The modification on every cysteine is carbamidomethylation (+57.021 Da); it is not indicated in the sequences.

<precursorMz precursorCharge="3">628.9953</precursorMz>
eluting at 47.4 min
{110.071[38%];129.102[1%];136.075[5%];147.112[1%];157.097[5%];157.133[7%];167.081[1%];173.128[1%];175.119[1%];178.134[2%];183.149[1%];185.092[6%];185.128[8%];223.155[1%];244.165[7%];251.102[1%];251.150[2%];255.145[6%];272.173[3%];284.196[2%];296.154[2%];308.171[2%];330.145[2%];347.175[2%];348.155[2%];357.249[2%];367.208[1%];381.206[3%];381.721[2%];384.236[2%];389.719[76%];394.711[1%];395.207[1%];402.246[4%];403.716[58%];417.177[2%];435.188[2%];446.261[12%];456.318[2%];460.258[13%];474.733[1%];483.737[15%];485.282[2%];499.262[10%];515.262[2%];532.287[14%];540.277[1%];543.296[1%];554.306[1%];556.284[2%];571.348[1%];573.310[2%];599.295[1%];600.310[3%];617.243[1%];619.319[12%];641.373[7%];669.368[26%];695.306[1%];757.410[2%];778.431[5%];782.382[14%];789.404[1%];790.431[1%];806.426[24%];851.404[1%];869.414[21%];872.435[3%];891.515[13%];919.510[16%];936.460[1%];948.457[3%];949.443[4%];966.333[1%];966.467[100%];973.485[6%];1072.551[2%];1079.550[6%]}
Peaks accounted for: no ion series assigned
Candidate sequences: not identified

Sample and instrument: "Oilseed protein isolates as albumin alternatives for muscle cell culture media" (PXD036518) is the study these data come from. Sample details: organism: Glycine max; material: soybean protein isolate; extract: alkaline extraction, acid precipitation, soluble at pH 7.2, ultrafiltration 3 kDa. Protease used: trypsin. Acquired on Orbitrap Exploris 480 with HCD.